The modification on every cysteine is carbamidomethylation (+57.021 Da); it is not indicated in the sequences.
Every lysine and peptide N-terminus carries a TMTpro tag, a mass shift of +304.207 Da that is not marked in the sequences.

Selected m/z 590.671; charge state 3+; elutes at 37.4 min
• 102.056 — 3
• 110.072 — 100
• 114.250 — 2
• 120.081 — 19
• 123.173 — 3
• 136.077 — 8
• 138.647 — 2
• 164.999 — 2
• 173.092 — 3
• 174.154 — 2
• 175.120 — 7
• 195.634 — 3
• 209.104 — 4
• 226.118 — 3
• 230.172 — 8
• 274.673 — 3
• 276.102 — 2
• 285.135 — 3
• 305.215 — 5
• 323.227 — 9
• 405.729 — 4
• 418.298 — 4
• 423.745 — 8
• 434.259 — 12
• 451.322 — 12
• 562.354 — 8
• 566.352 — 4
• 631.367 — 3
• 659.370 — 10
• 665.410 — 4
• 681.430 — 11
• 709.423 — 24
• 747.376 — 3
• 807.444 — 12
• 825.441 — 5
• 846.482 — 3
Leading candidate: LSGFHVCVDK - 99%
Modifications: only the fixed ones | Calculated monoisotopic mass: 1768.9791 Da | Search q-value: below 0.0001 | Source protein: EEF1A lysine methyltransferase 2 (Eef1akmt2, Q9D853) | Organism: Mus musculus | Measured neutral mass: 1768.991 Da
Peak annotations: 451.32 is y1; 566.35 is y2; 665.41 is y3; 825.44 is y4; 418.30 is b1; 562.35 is b3; 709.42 is b4; 846.48 is b5; 423.75 is b5++; 274.67 is y2-H2O++; 807.44 is y4-H2O; 681.43 is a4; 285.14 is internal FH; 110.07 is Imm-H; 120.08 is Imm-F; 305.22 is whole tag

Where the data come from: The sample originates from Mus musculus. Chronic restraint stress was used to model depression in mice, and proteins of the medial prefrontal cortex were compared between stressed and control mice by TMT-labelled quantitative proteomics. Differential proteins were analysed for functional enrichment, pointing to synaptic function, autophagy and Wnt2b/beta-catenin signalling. The sample: material: medial prefrontal cortex. Protein cleavage by trypsin. MS/MS acquired on Orbitrap Fusion Lumos.